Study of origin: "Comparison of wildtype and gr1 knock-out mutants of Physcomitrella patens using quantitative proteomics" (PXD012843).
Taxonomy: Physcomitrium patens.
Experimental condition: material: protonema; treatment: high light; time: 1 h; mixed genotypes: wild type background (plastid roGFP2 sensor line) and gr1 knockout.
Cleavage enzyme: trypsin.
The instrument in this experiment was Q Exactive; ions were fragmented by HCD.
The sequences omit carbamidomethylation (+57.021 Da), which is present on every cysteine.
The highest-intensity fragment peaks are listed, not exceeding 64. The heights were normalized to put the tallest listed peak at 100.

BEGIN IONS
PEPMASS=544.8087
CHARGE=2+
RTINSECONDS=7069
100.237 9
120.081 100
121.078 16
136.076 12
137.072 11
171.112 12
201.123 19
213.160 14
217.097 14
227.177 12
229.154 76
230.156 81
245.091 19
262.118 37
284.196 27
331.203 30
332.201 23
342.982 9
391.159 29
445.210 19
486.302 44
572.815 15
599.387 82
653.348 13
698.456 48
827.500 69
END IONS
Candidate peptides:
1. FNEVITRPL (99%)
Molecular formula: C50H81N13O14
Matched intensity: 62%
Backbone bonds with an ion: 5 of 8
Protein: 6,7-dimethyl-8-ribityllumazine synthase (LOC112278534, A9S7P9)
Taxon: Physcomitrium patens
Observed mass: 1087.603 Da
Stretches of unproven order: F1-N2, T6-R7, P8-L9
Peak labels:
229.15 y2
486.30 y4
599.39 y5
698.46 y6
827.50 y7
262.12 b2
391.16 b3
245.09 b2-NH3
213.16 internal-VI
120.08 immonium F